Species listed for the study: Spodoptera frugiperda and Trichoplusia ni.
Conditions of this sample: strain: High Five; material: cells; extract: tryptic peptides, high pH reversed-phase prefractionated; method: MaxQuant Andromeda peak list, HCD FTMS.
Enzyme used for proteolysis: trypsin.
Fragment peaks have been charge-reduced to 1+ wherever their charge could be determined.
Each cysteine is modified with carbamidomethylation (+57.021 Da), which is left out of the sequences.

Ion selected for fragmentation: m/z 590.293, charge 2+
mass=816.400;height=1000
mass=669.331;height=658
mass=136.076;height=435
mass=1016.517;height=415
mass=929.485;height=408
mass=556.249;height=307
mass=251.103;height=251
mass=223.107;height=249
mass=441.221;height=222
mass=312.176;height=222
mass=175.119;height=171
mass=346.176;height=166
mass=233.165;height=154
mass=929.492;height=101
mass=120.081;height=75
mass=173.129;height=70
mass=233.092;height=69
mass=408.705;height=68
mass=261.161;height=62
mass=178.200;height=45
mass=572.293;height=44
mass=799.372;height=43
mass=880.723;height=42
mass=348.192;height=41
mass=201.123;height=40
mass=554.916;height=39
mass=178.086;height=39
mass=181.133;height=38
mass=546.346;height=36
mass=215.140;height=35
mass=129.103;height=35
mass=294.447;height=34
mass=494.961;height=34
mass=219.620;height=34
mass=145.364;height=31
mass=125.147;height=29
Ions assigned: y1 +R (175.12) | y2 +H (312.18) | y3 +E (441.22) | y4 +D (556.25) | y5 +L (669.33) | y6 +F (816.40) | y6(2+) (408.71) | y7 +L (929.49) | y8 +S (1016.52) | b2 +YS (251.10) | y6-NH3 (799.37) | b2-H2O (233.09) | b3-H2O (346.18) | a2 (223.11) | int(SL-CO) (173.13) | int(SL) (201.12) | int(LF-CO) (233.17) | int(LF) (261.16) | int(SLF) (348.19) | immonium F (120.08) | immonium Y (136.08)
Assignment: YSLFLDEHR [firm, 99%]
PTMs: none; Molecular formula: C54H78N14O16; Calculated monoisotopic mass: 1178.5720 Da; Explained intensity: 89%; Bonds covered: 8 of 8; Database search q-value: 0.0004; Neutral mass: 1178.571 Da